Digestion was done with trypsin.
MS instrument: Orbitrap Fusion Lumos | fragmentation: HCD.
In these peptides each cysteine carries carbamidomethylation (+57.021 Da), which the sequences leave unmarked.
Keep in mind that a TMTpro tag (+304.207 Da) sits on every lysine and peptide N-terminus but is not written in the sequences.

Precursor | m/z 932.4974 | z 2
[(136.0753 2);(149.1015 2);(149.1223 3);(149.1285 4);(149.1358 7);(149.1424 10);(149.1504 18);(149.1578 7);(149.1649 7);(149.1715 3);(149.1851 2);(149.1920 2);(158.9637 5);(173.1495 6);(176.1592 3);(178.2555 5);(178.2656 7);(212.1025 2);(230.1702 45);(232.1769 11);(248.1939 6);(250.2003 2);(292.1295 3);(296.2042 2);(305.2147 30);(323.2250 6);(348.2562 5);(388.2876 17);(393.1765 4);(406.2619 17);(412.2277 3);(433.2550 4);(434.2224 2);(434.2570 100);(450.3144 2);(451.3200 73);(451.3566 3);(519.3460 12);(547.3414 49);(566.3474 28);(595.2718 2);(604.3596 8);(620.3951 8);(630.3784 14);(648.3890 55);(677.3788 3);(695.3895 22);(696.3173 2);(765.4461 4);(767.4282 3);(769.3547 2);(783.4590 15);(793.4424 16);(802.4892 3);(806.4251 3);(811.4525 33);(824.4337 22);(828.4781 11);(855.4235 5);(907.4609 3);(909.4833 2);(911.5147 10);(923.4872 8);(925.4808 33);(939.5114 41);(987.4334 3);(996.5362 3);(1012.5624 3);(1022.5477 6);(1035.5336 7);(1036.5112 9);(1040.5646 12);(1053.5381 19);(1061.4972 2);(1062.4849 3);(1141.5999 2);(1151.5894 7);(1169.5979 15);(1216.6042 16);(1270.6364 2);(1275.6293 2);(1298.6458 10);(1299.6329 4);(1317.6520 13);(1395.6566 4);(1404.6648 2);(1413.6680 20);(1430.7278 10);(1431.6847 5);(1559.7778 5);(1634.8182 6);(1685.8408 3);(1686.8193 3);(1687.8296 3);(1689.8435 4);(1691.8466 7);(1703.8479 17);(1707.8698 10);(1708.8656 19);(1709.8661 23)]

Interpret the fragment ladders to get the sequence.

With a charge of 2+, the precursor at m/z 932.4974 amounts to 1862.980 Da as a neutral molecule.

y series, C-terminal residue first, counted from water plus a proton (19.018):
y1 451.3200: +432.3022 = K(+304.21)
y2 566.3474: +115.0274 = D
y3 695.3895: +129.0421 = E
y4 824.4337: +129.0442 = E
y5 925.4808: +101.0471 = T
y6 1053.5381: +128.0573 = Q
y7 1216.6042: +163.0661 = Y
y8 1317.6520: +101.0478 = T
y9 1430.7278: +113.0758 = L/I
Subtract the last y ion from the whole peptide (MH+): 433.26 = E with the terminal +304.21

b series | from N-terminus | start H+ (1.007):
b1 434.2570: +433.2497 = E with the terminal +304.21
b2 547.3414: +113.0844 = L/I
b3 648.3890: +101.0476 = T
b4 811.4525: +163.0635 = Y
b5 939.5114: +128.0589 = Q
b6 1040.5646: +101.0532 = T
b7 1169.5979: +129.0333 = E
b8 1298.6458: +129.0479 = E
b9 1413.6680: +115.0222 = D
Delta (MH+ - H2O - last b): 432.31 = K(+304.21)

Matched peptide: ELTYQTEEDK. Calculated mass: 1862.976 Da. Note that the steps do not separate L from I.

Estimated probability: 0.99
Matched peaks:
m/z 434.26: b1
m/z 451.32: y1
m/z 648.39: b3
m/z 547.34: b2
m/z 939.51: b5
m/z 811.45: b4
m/z 925.48: y5
m/z 305.21: cleaved tag
m/z 566.35: y2
m/z 695.39: y3
m/z 824.43: y4
m/z 1413.67: b9
m/z 1053.54: y6
m/z 406.26: a1
m/z 1216.60: y7
m/z 793.44: b4-H2O
m/z 783.46: a4
m/z 1169.60: b7
m/z 630.38: b3-H2O
m/z 1317.65: y8
m/z 1040.56: b6
m/z 519.35: a2
m/z 1430.73: y9
m/z 911.51: a5
m/z 1298.65: b8
m/z 1036.51: y6-NH3
m/z 923.49: precursor-H2O 2+
m/z 620.40: a3
m/z 1035.53: y6-H2O
m/z 1151.59: b7-H2O
m/z 1022.55: b6-H2O
m/z 1395.66: b9-H2O
m/z 393.18: int TYQ
m/z 1299.63: y8-H2O
m/z 292.13: int YQ
m/z 806.43: y4-H2O
m/z 1012.56: a6
m/z 677.38: y3-H2O
m/z 136.08: imm(Y)
m/z 1141.60: a7